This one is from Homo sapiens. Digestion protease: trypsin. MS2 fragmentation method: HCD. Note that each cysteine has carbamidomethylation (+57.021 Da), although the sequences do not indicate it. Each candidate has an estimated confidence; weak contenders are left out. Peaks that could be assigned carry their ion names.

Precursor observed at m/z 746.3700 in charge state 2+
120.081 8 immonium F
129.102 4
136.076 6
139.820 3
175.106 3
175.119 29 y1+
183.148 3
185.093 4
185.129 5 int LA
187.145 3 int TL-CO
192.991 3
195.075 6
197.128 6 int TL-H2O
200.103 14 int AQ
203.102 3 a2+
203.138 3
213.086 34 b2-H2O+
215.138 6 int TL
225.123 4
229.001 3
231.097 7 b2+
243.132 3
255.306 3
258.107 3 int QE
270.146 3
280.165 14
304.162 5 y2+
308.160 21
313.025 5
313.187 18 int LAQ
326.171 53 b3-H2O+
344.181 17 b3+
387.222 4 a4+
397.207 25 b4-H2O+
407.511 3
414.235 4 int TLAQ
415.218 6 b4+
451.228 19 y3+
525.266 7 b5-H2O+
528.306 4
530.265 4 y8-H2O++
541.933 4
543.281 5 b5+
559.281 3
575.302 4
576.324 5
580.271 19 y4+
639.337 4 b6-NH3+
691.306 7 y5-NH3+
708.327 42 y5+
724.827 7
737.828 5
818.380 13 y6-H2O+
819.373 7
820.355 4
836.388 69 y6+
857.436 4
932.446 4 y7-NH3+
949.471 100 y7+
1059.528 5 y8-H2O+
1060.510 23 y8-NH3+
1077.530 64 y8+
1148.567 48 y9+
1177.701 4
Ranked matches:
* ETLAQLQQEFQ(deam)R | 90%
Elemental formula: C64H102N18O23 | Mass error: -7.4 ppm | Bond coverage: 10 of 11 | Measured neutral mass: 1490.725 Da | Order taken from the database: E1-T2